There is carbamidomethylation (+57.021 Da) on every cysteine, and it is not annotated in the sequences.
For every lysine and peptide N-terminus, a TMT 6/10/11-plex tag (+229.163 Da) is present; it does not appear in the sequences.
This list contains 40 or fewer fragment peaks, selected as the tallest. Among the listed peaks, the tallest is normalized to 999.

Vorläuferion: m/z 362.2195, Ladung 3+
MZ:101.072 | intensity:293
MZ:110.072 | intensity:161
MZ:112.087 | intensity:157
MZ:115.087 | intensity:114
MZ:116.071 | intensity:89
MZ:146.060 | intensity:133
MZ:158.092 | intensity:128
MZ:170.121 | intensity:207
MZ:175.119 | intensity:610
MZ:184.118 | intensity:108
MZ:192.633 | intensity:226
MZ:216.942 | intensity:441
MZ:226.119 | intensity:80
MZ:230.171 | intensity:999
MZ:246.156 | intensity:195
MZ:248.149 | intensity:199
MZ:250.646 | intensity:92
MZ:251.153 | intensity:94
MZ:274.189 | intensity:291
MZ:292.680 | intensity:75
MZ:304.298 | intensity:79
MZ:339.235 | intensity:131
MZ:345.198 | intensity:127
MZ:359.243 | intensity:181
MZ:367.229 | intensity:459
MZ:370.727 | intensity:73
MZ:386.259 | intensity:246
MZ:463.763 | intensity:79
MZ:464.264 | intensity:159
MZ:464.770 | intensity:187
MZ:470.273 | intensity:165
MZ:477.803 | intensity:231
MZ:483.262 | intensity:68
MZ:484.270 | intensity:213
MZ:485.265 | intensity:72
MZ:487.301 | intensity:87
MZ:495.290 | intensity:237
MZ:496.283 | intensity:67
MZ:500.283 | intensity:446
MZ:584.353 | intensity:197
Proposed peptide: DRPQIAR [firm]
Mods: only the fixed ones; Molecular formula: C43[13C]4H82N15[15N]O13; Error: +1.4 ppm; Share of listed intensity explained: 44%; Protein's organism: Rattus norvegicus; Observed mass: 1083.637 Da; Order taken from the database: none
Fragment assignments: 101.07: Imm-Q, 112.09: Imm-R-NH3, 158.09: y1-NH3, 175.12: y1, 230.17: cleaved tag, 246.16: y2, 251.15: b2(2+), 292.68: y5(2+), 345.20: b1, 359.24: y3, 370.73: y6(2+), 470.27: y4-NH3, 484.27: b2-NH3, 487.30: y4, 584.35: y5

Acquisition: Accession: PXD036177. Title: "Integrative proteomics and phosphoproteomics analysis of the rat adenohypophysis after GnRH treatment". Organism(s): Rattus norvegicus. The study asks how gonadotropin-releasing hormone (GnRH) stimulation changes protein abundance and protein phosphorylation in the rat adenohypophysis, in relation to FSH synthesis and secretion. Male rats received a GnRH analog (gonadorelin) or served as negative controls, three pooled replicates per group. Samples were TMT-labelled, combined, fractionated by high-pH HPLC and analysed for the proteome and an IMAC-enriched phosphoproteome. Recorded for this sample: material: adenohypophysis; multiplexed conditions: negative control and GnRH (gonadorelin) treated. Proteolysis: trypsin. The instrument was Q Exactive HF, and the fragmentation method was HCD.